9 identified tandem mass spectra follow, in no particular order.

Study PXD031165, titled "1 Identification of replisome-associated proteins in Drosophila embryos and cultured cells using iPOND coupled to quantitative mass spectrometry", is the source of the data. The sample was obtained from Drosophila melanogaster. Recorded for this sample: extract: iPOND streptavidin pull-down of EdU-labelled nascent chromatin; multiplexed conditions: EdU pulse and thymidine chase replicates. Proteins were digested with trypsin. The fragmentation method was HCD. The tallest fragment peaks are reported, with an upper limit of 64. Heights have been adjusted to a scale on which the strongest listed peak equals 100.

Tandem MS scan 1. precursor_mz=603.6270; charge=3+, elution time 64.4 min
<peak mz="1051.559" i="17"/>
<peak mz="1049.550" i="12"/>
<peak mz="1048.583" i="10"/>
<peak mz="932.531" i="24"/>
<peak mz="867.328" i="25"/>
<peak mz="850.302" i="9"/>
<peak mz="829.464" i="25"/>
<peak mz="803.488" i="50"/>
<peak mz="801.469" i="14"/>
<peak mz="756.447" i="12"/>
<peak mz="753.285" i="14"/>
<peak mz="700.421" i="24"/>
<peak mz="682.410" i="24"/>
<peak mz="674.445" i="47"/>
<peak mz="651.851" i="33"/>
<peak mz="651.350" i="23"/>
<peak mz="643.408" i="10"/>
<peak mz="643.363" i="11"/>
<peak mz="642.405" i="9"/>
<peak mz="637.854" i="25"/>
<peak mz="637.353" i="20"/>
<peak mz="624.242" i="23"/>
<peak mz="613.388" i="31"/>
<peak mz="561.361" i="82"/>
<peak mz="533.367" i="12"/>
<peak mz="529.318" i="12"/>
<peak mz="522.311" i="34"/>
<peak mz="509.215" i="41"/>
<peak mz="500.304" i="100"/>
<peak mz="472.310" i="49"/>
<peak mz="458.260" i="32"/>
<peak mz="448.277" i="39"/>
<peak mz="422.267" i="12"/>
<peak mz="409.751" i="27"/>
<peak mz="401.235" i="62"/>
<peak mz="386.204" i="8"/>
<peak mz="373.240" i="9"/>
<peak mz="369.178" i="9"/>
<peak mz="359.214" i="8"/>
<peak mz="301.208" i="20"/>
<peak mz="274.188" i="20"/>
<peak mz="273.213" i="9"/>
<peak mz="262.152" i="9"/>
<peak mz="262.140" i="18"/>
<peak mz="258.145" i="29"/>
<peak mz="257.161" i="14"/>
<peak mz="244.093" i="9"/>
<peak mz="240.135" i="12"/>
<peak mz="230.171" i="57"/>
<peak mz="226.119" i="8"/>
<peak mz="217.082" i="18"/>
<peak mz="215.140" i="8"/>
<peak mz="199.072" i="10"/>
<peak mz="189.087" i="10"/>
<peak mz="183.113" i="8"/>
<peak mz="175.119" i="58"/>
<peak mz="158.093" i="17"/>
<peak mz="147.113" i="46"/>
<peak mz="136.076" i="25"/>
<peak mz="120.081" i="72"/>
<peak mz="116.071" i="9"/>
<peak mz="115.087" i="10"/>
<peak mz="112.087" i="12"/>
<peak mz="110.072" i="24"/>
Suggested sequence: (tmt)-GNVLSELNEDSC(cam)SR [confident, 99%]
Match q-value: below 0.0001
Identified fragments:
imm(R-NH3): 112.087
y1-NH3: 158.093
y1: 175.119
tag ion: 230.171
y2: 262.152
a2: 373.240
b2: 401.235
a3: 472.310
b3: 500.304
y4: 509.215
b4: 613.388
y5: 624.242
b5-H2O: 682.410
b5: 700.421
y6: 753.285
a6: 801.469
b6: 829.464
y7-NH3: 850.302
y7: 867.328

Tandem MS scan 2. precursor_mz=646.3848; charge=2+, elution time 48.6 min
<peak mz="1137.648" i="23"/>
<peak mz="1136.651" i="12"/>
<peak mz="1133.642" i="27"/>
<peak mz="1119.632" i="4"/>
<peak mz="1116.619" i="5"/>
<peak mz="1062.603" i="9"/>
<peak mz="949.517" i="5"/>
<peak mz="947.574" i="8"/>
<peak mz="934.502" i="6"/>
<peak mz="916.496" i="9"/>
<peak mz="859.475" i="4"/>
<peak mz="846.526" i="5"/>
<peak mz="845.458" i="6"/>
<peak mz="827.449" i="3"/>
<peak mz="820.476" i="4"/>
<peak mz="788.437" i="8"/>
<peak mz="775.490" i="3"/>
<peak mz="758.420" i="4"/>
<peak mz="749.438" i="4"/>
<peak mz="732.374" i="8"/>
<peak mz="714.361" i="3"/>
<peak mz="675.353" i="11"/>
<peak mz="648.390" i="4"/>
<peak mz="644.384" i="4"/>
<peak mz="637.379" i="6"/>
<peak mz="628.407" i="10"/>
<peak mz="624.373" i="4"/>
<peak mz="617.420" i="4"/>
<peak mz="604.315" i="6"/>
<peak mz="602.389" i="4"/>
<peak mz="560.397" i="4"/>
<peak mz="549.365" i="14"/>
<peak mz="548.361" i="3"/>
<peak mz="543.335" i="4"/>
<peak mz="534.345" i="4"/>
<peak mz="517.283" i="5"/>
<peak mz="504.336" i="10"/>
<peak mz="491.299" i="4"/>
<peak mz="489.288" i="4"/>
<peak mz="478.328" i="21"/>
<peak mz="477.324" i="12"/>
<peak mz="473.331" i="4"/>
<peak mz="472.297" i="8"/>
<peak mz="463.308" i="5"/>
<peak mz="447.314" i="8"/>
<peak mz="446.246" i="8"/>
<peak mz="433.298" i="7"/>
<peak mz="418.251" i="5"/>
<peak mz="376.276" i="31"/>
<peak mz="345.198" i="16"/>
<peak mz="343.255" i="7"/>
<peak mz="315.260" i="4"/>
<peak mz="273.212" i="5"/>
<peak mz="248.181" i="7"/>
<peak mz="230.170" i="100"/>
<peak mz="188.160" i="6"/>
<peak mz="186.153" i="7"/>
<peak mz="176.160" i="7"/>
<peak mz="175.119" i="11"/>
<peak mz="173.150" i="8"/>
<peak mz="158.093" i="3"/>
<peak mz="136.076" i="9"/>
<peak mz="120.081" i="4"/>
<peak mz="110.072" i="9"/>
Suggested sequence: (tmt)-LEATNASK(tmt) [fairly confident, 95%]
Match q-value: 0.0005
Identified fragments:
tag ion: 230.170
a1: 315.260
b1: 343.255
y1: 376.276
y2: 463.308
b2: 472.297
y3: 534.345
b3: 543.335
p-H2O^2+: 637.379
b4: 644.384
y4: 648.390
y5: 749.438
b5: 758.420
y6: 820.476
b7: 916.496
y7: 949.517

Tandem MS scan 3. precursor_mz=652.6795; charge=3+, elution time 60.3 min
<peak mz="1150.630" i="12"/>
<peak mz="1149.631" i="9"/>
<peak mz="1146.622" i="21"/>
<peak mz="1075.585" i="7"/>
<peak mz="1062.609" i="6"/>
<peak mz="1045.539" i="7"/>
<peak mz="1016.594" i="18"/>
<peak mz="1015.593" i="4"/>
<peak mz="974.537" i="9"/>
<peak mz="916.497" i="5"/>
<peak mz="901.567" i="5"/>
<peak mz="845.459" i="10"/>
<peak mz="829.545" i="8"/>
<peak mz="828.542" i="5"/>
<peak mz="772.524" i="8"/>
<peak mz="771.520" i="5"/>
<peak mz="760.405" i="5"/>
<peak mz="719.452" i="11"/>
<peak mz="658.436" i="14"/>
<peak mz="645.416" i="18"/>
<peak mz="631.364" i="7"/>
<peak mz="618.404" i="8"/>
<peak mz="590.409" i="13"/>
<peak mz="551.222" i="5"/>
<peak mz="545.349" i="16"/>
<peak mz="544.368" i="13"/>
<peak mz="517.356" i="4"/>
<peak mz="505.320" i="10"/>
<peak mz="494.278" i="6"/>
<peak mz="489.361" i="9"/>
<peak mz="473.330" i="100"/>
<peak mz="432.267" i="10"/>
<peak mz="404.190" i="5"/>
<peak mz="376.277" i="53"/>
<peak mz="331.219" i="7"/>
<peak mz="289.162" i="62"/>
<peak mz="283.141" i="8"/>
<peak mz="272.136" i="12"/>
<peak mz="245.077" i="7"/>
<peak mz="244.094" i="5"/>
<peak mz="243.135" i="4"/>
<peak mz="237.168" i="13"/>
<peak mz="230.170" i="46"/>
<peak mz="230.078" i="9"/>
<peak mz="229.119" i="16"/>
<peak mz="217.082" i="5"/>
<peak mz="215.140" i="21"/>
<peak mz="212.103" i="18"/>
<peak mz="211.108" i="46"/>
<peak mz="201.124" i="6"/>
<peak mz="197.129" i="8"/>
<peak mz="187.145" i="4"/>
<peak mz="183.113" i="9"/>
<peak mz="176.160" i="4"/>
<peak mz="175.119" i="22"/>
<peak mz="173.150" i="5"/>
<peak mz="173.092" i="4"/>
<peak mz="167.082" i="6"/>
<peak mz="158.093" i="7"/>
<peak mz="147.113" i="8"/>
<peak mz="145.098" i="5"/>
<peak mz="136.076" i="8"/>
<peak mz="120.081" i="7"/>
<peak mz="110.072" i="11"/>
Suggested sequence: (ac)-SVLPNAGNNESSVTAPK(tmt) [fairly confident, 90%]
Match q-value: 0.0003
Identified fragments:
a2: 201.124
b2-H2O: 211.108
b2: 229.119
tag ion: 230.170
y2^2+: 237.168
int. PNA: 283.141
y1: 376.277
y2: 473.330
y3: 544.368
y4: 645.416

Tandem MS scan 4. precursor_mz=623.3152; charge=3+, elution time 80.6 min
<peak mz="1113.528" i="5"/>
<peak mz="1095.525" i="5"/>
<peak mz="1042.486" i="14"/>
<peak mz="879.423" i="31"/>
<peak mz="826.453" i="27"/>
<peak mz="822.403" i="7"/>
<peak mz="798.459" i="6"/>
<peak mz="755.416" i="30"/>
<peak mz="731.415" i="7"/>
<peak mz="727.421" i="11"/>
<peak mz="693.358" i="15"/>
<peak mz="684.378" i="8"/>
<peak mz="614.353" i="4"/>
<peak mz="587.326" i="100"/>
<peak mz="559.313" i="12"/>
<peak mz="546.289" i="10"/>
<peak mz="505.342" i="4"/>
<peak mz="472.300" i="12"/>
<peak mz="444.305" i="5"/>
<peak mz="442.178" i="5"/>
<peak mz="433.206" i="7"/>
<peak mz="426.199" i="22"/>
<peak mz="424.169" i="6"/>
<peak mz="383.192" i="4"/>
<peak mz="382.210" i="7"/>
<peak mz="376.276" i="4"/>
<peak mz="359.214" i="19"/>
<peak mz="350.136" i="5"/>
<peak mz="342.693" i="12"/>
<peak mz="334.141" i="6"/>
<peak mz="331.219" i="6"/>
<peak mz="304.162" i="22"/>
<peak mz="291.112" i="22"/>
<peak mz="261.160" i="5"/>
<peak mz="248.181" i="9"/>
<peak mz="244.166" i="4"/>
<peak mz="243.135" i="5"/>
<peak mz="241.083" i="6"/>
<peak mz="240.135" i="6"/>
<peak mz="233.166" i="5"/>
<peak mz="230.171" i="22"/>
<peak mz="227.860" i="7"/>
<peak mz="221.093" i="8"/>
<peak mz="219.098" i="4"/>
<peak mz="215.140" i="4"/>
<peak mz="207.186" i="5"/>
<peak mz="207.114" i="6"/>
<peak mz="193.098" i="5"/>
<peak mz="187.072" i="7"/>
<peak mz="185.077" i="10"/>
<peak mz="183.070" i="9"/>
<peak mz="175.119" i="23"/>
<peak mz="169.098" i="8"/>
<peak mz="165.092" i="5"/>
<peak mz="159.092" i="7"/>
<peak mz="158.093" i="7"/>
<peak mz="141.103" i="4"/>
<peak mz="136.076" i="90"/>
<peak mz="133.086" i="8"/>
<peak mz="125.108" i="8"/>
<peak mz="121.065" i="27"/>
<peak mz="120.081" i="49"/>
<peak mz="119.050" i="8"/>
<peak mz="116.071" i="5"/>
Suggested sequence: (tmt)-EIDPAAYGEFLEER [confident, 99%]
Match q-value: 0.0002
Identified fragments:
imm(F): 120.081
imm(Y): 136.076
int. PA-CO: 141.103
y1-NH3: 158.093
int. PA: 169.098
y1: 175.119
int. GE: 187.072
int. YG-CO: 193.098
int. LE-CO: 215.140
int. YG: 221.093
tag ion: 230.171
int. FL-CO: 233.166
int. PAA: 240.135
int. LE: 243.135
int. FL: 261.160
y2: 304.162
a1: 331.219
int. GEF: 334.141
int. YGE: 350.136
b1: 359.214
y3: 433.206
a2: 444.305
b2: 472.300
y4: 546.289
b3: 587.326
b4: 684.378
y5: 693.358
a5: 727.421
b5: 755.416
a6: 798.459
y6: 822.403
b6: 826.453
y7: 879.423
y8: 1042.486
y9: 1113.528

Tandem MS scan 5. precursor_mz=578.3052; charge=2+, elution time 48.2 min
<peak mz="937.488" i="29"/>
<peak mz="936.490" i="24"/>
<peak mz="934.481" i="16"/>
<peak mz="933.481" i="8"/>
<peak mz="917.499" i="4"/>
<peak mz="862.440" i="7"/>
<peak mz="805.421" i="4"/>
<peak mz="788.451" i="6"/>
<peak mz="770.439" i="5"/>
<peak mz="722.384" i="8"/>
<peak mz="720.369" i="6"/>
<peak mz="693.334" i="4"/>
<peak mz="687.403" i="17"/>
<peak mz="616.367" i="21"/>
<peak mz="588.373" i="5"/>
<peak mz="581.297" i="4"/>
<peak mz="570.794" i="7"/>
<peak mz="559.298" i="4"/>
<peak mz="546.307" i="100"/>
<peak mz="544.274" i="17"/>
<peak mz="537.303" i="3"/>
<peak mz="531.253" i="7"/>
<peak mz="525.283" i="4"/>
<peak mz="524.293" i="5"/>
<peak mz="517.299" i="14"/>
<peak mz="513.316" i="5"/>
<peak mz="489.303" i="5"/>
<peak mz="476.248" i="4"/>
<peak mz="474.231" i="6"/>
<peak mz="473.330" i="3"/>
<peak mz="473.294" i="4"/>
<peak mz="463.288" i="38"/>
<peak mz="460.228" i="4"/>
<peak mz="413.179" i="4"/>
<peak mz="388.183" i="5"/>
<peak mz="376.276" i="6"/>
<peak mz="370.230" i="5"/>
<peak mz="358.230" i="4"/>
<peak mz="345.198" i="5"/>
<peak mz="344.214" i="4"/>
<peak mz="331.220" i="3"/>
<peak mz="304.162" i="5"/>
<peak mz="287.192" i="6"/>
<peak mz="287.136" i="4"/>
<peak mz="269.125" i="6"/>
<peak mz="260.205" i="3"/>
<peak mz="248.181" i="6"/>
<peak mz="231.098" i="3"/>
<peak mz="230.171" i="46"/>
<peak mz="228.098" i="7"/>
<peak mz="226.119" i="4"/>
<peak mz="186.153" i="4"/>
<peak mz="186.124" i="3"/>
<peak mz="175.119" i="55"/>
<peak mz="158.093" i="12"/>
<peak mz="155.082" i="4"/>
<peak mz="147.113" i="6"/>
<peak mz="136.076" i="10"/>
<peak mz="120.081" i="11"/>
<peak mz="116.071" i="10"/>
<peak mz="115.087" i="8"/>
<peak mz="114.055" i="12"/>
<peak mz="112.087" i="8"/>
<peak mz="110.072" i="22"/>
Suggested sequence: (tmt)-GM(ox)FVATER [confident, 99%]
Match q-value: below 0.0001
Identified fragments:
imm(R-NH3): 112.087
imm(F): 120.081
y1-NH3: 158.093
y1: 175.119
tag ion: 230.171
y2-NH3: 287.136
b1: 287.192
y2: 304.162
b2-CH4SO: 370.230
y3-NH3: 388.183
y4: 476.248
b3-CH4SO: 517.299
p-CH4SO^2+: 546.307
b3: 581.297
b4-CH4SO: 616.367
b5-CH4SO: 687.403
y6: 722.384
b6-CH4SO: 788.451
y7-CH4SO: 805.421
b7-CH4SO: 917.499

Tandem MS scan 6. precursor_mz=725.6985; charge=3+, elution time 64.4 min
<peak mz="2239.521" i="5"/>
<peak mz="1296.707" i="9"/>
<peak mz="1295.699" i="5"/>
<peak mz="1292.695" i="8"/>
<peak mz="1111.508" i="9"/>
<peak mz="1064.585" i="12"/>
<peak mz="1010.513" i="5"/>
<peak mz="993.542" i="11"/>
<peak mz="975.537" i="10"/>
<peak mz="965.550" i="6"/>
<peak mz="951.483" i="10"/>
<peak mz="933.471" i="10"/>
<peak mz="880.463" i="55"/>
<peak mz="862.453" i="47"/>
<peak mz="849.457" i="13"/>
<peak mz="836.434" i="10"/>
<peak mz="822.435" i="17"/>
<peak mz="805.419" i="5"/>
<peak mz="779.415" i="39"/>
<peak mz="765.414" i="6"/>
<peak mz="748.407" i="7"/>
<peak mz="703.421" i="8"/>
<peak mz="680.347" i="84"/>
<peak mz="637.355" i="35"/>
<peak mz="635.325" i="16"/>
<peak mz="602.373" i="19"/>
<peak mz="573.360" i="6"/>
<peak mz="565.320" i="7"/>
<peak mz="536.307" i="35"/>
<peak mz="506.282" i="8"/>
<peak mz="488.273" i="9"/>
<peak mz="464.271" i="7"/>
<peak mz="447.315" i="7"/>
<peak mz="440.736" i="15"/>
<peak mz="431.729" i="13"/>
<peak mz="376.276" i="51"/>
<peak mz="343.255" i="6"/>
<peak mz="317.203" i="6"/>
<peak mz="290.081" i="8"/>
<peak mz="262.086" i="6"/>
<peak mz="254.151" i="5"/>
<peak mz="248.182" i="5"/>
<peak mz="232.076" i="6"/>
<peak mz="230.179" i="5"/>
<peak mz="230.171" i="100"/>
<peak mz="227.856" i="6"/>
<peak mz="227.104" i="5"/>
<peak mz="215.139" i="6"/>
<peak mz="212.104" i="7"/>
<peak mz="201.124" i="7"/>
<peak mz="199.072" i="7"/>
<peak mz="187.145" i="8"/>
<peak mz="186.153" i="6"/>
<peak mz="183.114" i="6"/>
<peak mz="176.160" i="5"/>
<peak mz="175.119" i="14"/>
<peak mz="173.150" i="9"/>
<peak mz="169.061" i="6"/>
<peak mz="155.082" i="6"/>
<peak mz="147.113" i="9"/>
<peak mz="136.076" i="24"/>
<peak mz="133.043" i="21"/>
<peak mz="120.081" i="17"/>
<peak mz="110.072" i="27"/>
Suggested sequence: (tmt)-SFTDVTLAC(cam)EGQTC(cam)K(tmt) [confident, 99%]
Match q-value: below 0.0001
Identified fragments:
imm(F): 120.081
imm(C(cam)): 133.043
int. VT-H2O: 183.114
int. TL-CO: 187.145
int. VT: 201.124
int. TL: 215.139
tag ion: 230.171
int. AC(cam): 232.076
int. TC(cam): 262.086
int. C(cam)E: 290.081
b1: 317.203
y1: 376.276
b2: 464.271
y2: 536.307
b3: 565.320
y3: 637.355
b4: 680.347
y4: 765.414
b5: 779.415
y5: 822.435
b6-H2O: 862.453
b6: 880.463
y6-H2O: 933.471
y6: 951.483
a7: 965.550
b7-H2O: 975.537
b7: 993.542
b8: 1064.585
y7: 1111.508

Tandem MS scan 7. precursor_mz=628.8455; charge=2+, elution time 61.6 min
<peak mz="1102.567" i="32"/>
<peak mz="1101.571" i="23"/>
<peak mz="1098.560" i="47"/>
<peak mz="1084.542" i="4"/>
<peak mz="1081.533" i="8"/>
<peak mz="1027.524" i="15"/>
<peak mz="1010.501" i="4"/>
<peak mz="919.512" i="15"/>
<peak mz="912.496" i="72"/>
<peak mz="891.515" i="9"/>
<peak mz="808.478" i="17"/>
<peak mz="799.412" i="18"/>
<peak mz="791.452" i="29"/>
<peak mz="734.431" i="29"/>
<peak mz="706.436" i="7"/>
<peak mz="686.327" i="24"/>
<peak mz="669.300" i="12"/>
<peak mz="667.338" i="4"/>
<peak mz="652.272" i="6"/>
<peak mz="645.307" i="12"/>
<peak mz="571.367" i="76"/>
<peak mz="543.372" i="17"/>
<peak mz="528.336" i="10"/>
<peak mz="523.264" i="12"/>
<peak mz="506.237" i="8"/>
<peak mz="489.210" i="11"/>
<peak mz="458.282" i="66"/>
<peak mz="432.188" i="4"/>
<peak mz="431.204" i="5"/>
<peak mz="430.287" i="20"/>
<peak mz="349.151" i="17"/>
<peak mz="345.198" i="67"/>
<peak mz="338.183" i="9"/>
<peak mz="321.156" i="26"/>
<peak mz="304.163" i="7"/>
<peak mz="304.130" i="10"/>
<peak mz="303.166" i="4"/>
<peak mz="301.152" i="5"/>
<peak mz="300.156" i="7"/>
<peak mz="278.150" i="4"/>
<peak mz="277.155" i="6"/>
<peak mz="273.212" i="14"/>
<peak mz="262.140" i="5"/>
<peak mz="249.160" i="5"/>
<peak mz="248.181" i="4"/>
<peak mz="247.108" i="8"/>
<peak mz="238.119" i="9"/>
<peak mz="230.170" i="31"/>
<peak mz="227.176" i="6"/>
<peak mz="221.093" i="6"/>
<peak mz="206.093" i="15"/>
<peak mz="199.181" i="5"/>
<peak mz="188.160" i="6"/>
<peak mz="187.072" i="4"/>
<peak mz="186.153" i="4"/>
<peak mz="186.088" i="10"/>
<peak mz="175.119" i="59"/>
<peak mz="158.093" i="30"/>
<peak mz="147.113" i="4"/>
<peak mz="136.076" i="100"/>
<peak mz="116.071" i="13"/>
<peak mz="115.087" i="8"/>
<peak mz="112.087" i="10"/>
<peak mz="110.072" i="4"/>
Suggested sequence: (tmt)-DLIYGQYR [confident, 99%]
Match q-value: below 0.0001
Identified fragments:
imm(R-NH3): 112.087
imm(Y): 136.076
y1-NH3: 158.093
y1: 175.119
int. GQ: 186.088
int. LI-CO: 199.181
int. YG: 221.093
int. LI: 227.176
tag ion: 230.170
int. IY-CO: 249.160
int. IY: 277.155
y2-NH3: 321.156
y2: 338.183
b1: 345.198
int. YGQ: 349.151
a2: 430.287
b2: 458.282
y4-NH3: 506.237
y4: 523.264
a3: 543.372
b3: 571.367
y5-NH3: 669.300
y5: 686.327
a4: 706.436
b4: 734.431
b5: 791.452
y6: 799.412
a6: 891.515
y7: 912.496
b6: 919.512

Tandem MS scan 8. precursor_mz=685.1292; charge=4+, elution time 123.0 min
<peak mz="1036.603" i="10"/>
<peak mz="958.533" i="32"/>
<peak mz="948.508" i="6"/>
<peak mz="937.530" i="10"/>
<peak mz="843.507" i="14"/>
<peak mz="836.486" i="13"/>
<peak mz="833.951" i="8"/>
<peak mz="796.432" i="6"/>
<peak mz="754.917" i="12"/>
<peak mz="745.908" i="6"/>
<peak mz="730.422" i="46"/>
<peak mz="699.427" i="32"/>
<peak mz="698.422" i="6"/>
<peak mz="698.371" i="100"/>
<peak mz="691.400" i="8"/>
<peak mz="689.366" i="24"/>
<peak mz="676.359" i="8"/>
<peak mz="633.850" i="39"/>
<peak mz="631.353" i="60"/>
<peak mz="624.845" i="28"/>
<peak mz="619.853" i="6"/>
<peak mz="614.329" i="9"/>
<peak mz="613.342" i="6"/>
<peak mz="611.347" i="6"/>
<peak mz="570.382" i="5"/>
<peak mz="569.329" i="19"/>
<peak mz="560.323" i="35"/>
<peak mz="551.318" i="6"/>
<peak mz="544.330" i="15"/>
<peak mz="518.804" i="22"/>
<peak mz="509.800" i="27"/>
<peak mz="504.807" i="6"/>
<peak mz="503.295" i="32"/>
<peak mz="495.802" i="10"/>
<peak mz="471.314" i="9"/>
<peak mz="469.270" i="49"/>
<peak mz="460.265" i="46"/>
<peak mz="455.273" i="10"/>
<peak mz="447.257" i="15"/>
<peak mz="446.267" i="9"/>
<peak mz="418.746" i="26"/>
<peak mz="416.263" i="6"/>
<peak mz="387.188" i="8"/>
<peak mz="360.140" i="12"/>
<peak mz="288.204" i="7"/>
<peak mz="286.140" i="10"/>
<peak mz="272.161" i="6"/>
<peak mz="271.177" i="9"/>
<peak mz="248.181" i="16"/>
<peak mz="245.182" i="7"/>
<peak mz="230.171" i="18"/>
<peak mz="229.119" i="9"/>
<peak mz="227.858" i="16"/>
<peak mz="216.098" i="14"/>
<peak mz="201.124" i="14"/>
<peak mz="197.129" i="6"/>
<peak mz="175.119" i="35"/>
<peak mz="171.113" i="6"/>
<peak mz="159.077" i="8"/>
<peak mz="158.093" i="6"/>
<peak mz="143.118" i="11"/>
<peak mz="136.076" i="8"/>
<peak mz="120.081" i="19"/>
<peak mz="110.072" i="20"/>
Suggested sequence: (tmt)-LQVEHTVTEEITGIDLVQSQIR [confident, 99%]
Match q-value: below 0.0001
Identified fragments:
imm(H): 110.072
int. GI-CO: 143.118
y1-NH3: 158.093
int. TG: 159.077
int. GI: 171.113
y1: 175.119
int. TV: 201.124
int. QS: 216.098
int. VE: 229.119
tag ion: 230.171
y2-NH3: 271.177
int. ITG: 272.161
int. GID: 286.140
y2: 288.204
int. TEE: 360.140
int. TGID: 387.188
y3: 416.263
b5^2+: 418.746
b6-H2O^2+: 460.265
b6^2+: 469.270
b2: 471.314
y4: 503.295
b7-H2O^2+: 509.800
b7^2+: 518.804
b8-H2O^2+: 560.323
b8^2+: 569.329
b3: 570.382
y5-H2O: 613.342
y5-NH3: 614.329
b9-H2O^2+: 624.845
y5: 631.353
b9^2+: 633.850
b10-H2O^2+: 689.366
b10^2+: 698.371
b4: 699.427
y6: 730.422
b11-H2O^2+: 745.908
b11^2+: 754.917
b12-H2O^2+: 796.432
b13^2+: 833.951
b5: 836.486
y7: 843.507
b6: 937.530
y8: 958.533
b7: 1036.603

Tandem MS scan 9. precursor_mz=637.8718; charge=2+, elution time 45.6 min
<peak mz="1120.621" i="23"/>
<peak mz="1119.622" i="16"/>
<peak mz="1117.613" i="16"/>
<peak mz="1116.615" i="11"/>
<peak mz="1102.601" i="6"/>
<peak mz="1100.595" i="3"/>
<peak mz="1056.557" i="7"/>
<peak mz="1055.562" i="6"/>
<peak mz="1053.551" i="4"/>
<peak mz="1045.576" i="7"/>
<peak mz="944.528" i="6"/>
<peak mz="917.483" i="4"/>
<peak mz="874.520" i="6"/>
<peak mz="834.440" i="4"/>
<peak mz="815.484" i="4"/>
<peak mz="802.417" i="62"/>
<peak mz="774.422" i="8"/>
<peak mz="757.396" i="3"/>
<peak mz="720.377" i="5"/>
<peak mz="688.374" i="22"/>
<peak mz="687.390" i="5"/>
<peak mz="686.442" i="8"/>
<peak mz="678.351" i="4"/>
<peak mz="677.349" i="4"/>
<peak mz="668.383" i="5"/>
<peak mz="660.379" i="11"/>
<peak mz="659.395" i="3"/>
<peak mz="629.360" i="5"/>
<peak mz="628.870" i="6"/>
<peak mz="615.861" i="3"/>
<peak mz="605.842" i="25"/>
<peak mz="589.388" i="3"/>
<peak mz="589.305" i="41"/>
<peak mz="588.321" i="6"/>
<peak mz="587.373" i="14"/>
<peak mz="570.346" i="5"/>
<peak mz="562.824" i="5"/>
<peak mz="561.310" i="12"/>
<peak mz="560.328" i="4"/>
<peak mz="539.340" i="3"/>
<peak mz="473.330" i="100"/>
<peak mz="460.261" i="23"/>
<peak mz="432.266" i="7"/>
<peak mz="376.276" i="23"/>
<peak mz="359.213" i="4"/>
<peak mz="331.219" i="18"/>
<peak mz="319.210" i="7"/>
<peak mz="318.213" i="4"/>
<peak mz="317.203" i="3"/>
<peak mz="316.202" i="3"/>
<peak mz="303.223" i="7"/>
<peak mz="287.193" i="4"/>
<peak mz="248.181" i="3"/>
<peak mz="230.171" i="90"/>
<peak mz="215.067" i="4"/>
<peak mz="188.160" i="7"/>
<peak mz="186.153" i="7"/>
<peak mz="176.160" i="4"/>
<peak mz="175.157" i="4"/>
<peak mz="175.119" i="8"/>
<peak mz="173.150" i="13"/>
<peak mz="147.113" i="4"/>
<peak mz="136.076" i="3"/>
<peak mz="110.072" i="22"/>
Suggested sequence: (tmt)-TEEVNPK(tmt) [confident, 99%]
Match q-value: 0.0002
Identified fragments:
tag ion: 230.171
a1: 303.223
b1: 331.219
y1: 376.276
a2: 432.266
b2: 460.261
y2: 473.330
a3: 561.310
y3-NH3: 570.346
y3: 587.373
b3: 589.305
p-H2O^2+: 628.870
p-NH3^2+: 629.360
a4: 660.379
y4: 686.442
b4: 688.374
a5: 774.422
b5: 802.417
y5: 815.484
y6: 944.528